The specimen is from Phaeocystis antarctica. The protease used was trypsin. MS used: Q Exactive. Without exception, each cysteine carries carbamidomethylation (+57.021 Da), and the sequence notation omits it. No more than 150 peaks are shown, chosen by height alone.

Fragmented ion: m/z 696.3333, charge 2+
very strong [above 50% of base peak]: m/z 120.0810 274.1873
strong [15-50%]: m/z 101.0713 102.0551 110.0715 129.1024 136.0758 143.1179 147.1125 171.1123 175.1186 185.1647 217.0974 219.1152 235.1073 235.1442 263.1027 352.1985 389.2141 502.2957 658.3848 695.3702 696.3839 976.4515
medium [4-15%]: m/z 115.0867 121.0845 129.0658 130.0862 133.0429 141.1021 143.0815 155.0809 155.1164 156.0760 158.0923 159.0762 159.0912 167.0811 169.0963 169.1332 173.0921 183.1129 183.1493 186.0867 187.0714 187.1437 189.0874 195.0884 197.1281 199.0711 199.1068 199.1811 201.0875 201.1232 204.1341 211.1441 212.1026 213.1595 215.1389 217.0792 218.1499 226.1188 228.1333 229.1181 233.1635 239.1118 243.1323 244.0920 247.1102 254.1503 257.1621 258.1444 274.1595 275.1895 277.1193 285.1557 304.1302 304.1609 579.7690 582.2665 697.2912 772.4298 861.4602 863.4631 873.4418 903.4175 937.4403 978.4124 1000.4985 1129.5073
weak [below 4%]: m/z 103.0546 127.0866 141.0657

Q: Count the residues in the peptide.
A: Its length is 12 residues.

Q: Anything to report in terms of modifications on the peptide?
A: No.

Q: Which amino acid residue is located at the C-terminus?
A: Arginine [R].

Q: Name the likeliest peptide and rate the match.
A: FDENNNGVIDVR - high

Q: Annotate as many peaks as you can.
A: 175.1186 = y1+; 274.1873 = y2+; 389.2141 = y3+; 502.2957 = y4+; 658.3848 = y6+; 772.4298 = y7+; 263.1027 = b2+; 158.0923 = y1-NH3+; 257.1621 = y2-NH3+; 235.1073 = a2+; 102.0551 = Imm-E; 120.0810 = Imm-F; 121.0845 = Imm-F iso1; 275.1895 = y2+ iso1

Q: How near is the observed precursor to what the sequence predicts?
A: Using the theoretical m/z of 696.3311, one obtains an error of +3.1 ppm.

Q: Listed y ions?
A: y1, y2, y3, y4, y6 and y7.

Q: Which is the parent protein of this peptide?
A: Uncharacterized protein (PANT1444_LOCUS16338, A0A7S0F2C4), residues 64 to 75.

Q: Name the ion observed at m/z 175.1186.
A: The peak at m/z 175.1186 comes from y1+, that is, the last residue (R), charge 1+.